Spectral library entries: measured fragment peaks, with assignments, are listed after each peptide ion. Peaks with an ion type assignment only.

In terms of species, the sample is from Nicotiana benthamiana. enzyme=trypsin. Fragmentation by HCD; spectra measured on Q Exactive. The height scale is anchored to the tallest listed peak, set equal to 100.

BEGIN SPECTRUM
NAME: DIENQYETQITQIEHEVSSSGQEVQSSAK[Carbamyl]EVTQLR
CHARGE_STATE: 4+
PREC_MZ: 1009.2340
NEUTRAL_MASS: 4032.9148
m/z (Th)    norm. int.  Ion
175.119     47          y1
201.123     100         a2
215.138     18          int(IT)
225.122     18          int(IE-H2O)
229.117     62          b2
243.108     17          int(NQ)
243.134     17          int(IE)
288.201     41          y2
354.140     14          int(ENQ-H2O)
358.160     29          b3
372.151     13          int(ENQ)
416.259     33          y3
472.204     19          b4
517.308     72          y4
583.239     15          b5-NH3
600.260     45          b5
616.375     45          y5
745.417     75          y6
763.325     27          b6
892.372     15          b7
899.488     24          y7-NH3
916.517     40          y7
970.517     19          y8-NH3
987.562     35          y8
1057.567    17          y9-NH3
1074.597    45          y9
1144.588    30          y10-NH3
1161.620    78          y10
1229.591    22          y22^2
1272.640    35          y11-NH3
1289.671    53          y11
1388.731    16          y12
1391.673    20          y25-H2O^2
END SPECTRUM
Confidence in the match: 0.90